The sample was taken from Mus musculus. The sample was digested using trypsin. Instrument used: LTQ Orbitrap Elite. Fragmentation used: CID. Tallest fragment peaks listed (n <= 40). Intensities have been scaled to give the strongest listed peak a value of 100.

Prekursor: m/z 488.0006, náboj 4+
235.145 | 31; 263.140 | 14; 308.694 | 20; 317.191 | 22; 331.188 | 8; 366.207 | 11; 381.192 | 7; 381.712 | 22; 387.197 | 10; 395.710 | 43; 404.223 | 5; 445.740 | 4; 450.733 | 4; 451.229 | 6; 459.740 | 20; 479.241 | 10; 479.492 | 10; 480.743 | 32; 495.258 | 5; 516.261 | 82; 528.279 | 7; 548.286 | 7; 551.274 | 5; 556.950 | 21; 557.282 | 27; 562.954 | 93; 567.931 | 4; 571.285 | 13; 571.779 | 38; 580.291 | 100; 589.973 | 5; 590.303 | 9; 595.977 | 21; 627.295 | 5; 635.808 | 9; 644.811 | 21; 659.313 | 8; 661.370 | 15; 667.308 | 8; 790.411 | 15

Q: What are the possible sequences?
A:
1. YVRELEQANDDLERAK (very strong, 99%)

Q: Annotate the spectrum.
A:
| m/z | ion |
|---|---|
| 235.145 | a2 |
| 263.140 | b2 |
| 308.694 | y5^2+ |
| 331.188 | b5^2+ |
| 366.207 | y6^2+ |
| 387.197 | y10^3+ |
| 395.710 | b6^2+ |
| 450.733 | b7-H2O^2+ |
| 451.229 | b7-NH3^2+ |
| 459.740 | b7^2+ |
| 480.743 | y8^2+ |
| 495.258 | b8^2+ |
| 516.261 | y9^2+ |
| 528.279 | RELE internal |
| 548.286 | b4 |
| 562.954 | y14^3+ |
| 571.285 | y10-H2O^2+ |
| 571.779 | y10-NH3^2+ |
| 580.291 | y10^2+ |
| 595.977 | y15^3+ |
| 635.808 | y11-H2O^2+ |
| 644.811 | y11^2+ |
| 661.370 | b5 |
| 667.308 | b11^2+ |
| 790.411 | b6 |

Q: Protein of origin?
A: Nuclear distribution protein nudE-like 1 (Ndel1, Q9ERR1), residues 114 to 129.